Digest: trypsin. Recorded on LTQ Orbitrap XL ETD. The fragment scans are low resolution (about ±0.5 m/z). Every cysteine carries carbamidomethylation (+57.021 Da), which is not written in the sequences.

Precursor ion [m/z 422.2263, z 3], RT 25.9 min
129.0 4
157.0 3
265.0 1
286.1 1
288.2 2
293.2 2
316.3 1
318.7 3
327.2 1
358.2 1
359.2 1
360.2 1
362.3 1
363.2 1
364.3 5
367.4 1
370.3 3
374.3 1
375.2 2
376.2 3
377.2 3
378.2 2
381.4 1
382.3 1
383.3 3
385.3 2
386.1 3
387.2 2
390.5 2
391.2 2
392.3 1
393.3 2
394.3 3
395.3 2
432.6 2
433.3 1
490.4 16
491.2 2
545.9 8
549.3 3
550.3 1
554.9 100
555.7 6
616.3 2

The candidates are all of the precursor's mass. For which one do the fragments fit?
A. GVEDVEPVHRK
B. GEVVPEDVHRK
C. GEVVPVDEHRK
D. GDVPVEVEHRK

A - GVEDVEPVHRK.

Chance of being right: 99%
Matched peaks:
554.9,y(9)(2+)
490.4,y(8)(2+)
157.0,b(2)
318.7,y(5)(2+)